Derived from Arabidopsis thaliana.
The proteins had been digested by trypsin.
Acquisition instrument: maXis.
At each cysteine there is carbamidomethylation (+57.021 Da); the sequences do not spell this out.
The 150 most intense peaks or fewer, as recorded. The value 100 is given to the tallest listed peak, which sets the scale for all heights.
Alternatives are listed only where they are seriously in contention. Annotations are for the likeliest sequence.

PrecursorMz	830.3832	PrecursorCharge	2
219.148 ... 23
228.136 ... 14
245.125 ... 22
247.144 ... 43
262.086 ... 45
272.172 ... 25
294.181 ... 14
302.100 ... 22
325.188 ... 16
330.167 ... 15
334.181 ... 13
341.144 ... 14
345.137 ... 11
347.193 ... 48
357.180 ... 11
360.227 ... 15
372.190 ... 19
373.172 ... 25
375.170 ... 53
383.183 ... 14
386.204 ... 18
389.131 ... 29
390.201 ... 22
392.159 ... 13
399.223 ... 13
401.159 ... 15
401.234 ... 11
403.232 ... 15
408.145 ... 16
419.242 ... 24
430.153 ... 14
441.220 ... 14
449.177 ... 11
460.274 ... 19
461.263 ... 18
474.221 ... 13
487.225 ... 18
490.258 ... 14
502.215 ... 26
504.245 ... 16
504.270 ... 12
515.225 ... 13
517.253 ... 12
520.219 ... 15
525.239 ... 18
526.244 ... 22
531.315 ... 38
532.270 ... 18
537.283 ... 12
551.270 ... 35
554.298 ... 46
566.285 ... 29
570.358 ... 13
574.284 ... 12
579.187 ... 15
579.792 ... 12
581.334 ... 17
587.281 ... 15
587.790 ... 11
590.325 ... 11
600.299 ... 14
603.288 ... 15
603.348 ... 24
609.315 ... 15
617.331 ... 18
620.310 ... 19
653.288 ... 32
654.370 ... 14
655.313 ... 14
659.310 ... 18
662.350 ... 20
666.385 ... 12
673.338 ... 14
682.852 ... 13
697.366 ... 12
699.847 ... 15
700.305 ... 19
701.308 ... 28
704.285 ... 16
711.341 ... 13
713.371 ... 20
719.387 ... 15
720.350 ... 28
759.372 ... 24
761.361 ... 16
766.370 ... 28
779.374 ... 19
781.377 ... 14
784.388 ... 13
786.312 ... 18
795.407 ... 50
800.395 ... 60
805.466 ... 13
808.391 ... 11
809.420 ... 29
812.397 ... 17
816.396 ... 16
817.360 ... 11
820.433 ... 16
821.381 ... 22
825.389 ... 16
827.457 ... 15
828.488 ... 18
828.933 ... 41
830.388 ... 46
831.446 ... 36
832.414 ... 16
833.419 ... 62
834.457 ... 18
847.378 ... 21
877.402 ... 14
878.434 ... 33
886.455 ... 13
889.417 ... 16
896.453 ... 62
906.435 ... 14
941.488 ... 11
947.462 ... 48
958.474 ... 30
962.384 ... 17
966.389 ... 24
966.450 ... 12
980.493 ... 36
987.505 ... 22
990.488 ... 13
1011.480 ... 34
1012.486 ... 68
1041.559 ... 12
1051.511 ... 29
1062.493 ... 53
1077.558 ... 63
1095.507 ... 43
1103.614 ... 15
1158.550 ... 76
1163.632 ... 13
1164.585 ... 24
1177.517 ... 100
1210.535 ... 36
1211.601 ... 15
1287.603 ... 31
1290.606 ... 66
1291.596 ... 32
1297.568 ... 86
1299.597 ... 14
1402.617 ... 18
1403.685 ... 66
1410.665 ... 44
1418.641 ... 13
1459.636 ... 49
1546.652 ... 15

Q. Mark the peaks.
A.
* 347.193 = y3 +AEK
* 460.274 = y4 +L
* 531.315 = y5 +A
* 662.350 = y6 +M
* 809.420 = y7 +F
* 896.453 = y8 +S
* 1011.480 = y9 +D
* 1158.550 = y10 +F
* 1287.603 = y11 +E
* 1402.617 = y12 +D
* 1459.636 = y13 +G
* 1546.652 = y14 +S
* 373.172 = b4
* 502.215 = b5 +E
* 330.167 = y3-NH3
* 878.434 = y8-H2O
* 474.221 = a5
* 821.381 = p-H2O++

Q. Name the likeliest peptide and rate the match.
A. LSGDEFDSFMALAEK
Match probability: 99%
Probably mixed in: VFISDDFDGELFPR (2+), giving b2 247.144, y2 272.172, b3 360.227, y3 419.242, y7 833.419, y9 1095.507, y10 1210.535, y11 1297.568